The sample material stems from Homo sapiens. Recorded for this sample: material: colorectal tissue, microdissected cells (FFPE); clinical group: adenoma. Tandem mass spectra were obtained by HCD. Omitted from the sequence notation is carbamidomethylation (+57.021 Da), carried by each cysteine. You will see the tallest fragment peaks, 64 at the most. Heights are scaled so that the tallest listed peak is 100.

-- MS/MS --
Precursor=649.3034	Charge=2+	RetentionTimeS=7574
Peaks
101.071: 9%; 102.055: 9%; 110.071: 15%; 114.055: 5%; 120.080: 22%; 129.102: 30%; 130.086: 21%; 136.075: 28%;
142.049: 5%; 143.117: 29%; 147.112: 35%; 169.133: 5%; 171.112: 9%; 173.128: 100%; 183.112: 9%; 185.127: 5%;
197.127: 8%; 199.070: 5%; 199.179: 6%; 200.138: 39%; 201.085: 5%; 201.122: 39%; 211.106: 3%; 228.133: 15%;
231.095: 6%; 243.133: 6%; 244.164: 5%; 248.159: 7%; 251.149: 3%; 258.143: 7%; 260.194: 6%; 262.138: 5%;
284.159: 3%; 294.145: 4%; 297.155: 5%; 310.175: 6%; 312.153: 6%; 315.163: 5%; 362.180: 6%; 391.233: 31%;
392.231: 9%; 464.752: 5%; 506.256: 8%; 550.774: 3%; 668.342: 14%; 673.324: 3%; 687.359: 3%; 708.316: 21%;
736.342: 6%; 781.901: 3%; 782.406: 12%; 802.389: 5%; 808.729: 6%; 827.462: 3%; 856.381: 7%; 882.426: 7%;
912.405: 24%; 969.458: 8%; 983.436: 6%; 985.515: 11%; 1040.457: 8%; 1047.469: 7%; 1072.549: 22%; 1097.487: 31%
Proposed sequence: SLGGAGFSDDPFK (very high)
Modifications: none
Theoretical neutral mass: 1296.5986 Da
Precursor error: -4.9 ppm
Intensity explained: 57%
Bonds covered: 8 of 12
Protein match: Epidermal growth factor receptor substrate 15-like 1 (EPS15L1, Q9UBC2)
Protein positions: 759-771
Species: Homo sapiens
Identified fragments:
173.128,a(2)+
201.122,b(2)+
147.112,y(1)+
391.233,y(3)+
1097.487,y(11)+
129.102,y(1)-H2O+
143.117,int LG-CO
912.405,y(8)+
120.080,Imm-F
708.316,y(6)+
130.086,y(1)-NH3+
228.133,int LGG
171.112,int LG
183.112,b(2)-H2O+
506.256,y(4)+
1040.457,y(10)+
258.143,b(3)+
983.436,y(9)+
315.163,b(4)+
297.155,b(4)-H2O+